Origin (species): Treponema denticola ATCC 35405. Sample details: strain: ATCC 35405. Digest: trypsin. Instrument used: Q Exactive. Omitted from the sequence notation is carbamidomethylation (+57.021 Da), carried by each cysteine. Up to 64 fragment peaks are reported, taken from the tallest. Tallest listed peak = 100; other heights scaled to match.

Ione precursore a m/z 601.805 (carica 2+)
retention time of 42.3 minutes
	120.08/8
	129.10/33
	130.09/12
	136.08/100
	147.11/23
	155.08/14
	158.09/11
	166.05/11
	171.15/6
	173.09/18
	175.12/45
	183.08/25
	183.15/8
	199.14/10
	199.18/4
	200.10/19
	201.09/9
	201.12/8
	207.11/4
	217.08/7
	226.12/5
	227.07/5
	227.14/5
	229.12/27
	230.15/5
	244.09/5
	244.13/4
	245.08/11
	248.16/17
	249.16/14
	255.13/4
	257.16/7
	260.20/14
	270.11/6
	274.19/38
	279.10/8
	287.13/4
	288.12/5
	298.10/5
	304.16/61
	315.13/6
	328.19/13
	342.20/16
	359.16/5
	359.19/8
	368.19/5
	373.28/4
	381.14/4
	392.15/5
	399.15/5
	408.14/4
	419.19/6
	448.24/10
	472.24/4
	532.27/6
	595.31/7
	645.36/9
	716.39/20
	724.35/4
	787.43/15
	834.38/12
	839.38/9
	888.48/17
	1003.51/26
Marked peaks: y1 +R at 175.12 | y2 +E at 304.16 | y3 +D at 419.19 | y4 +I at 532.27 | y5 +L at 645.36 | y6 +A at 716.39 | y7 +A at 787.43 | y8 +T at 888.48 | y9 +D at 1003.51 | b2 +AQ at 200.10 | b3 +D at 315.13 | y1-NH3 at 158.09 | b2-NH3 at 183.08 | b3-NH3 at 298.10 | b4-NH3 at 399.15 | a3 at 287.13 | internal TAA-H2O at 226.12 | internal TAA at 244.13 | internal DTA-H2O at 270.11 | internal DTA at 288.12 | internal LID at 342.20 | internal DTAA at 359.16
Leading candidate: AQDTAALIDER (0.99)
Modified residues: none
Molecular formula: C49H83N15O20
Backbone bonds with an ion: 9 of 10
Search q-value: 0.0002
Residues whose order the peaks leave open: A1-Q2
Likely co-fragmented peptide: EAYDEFAETK (2+, m/z 601.76): y1 at 147.11 | b2 at 201.09 | y2 at 248.16 | y4 at 448.24 | y5 at 595.31 | y6 at 724.35 | y7 at 839.38